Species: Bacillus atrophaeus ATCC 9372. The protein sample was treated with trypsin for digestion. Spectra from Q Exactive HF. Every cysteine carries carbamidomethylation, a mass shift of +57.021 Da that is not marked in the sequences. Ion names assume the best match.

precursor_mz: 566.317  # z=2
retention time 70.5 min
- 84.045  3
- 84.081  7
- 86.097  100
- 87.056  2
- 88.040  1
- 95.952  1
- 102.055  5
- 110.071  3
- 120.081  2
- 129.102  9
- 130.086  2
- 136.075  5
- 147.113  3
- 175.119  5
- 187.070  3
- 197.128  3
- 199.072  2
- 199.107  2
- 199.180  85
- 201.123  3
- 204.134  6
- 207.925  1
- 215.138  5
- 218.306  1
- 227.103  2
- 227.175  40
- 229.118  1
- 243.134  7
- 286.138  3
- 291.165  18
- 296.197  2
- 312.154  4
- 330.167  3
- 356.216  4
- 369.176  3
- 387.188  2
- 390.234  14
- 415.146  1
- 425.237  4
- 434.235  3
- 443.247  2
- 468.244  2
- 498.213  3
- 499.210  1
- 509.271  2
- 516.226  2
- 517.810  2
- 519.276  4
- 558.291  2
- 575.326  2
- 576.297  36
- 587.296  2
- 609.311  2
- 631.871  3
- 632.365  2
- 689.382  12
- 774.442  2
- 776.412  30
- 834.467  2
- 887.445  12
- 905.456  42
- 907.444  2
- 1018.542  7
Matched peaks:
147.11: y1
204.13: y2
291.17: y3
390.23: y4
519.28: y5
576.30: y6
689.38: y7
776.41: y8
905.46: y9
1018.54: y10
227.18: b2
356.22: b3
443.25: b4
129.10: y1-H2O
130.09: y1-NH3
558.29: y6-H2O
887.45: y9-H2O
425.24: b4-H2O
199.18: a2
187.07: int(GE)
201.12: int(SI)
215.14: int(LE-CO)
229.12: int(EV)
243.13: int(LE)
286.14: int(GEV)
312.15: int(LES-H2O)
330.17: int(LES)
387.19: int(ESIG)
84.05: imm(E-H2O)
84.08: imm(K-NH3)
86.10: imm(L/I)
102.06: imm(E)
Likeliest peptide: LLESIGEVSGK
How sure: 99%
Modified residues: none; Chemical formula: C49H86N12O18; Theoretical neutral mass: 1130.6183 Da; Bonds covered: 10 of 10; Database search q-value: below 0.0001; Protein: DNA polymerase I (polA, A0ABN3ZCW4); Order not shown by the fragments: none